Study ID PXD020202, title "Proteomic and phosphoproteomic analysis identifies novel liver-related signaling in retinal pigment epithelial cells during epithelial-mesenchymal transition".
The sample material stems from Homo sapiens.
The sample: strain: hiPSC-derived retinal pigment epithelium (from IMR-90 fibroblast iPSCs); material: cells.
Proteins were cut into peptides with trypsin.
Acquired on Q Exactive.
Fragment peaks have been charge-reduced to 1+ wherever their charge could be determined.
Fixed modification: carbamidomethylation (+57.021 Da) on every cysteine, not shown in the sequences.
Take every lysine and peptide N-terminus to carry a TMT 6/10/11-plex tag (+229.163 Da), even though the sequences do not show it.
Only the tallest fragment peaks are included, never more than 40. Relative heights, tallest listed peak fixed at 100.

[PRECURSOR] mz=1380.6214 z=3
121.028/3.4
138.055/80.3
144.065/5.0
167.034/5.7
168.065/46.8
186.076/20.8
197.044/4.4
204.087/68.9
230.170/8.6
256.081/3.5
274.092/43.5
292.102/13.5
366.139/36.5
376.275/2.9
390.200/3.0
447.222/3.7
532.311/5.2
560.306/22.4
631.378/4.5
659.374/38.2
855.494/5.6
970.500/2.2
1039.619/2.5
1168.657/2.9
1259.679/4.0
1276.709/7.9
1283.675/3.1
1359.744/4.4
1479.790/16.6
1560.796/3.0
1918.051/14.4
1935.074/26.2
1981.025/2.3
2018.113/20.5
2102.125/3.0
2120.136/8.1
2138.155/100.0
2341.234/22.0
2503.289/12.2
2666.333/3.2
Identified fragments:
mz,ion
376.275,y1
1276.709,y9
390.200,b1
447.222,b2
560.306,b3
659.374,b4
855.494,b6
1039.619,b8
1168.657,b9
1259.679,y9-17
532.311,a3
631.378,a4
138.055,HexNAc fragment oxonium
144.065,HexNAc fragment oxonium
168.065,HexNAc-2H2O oxonium
186.076,HexNAc-H2O oxonium
204.087,HexNAc oxonium
274.092,NeuAc-H2O oxonium
292.102,NeuAc oxonium
366.139,HexHexNAc oxonium
1935.074,Y0
2138.155,Y1
2341.234,Y2
2503.289,Y3
230.170,cleaved tag
Possible identities: {"CGLVPVLAENYN(+2204.77)K": "very likely, 90%"}
Modifications: an N-glycan of composition HexNAc4Hex5NeuAc2 on N12
Elemental formula: C165[13C]8H281N25[15N]2O85S
Precursor error: -0.0 ppm
Explained intensity: 86%
Bond coverage: 8 of 12
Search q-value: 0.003
Species: Homo sapiens
Residues whose order the peaks leave open: P5-V6, L7-A8, N10-N12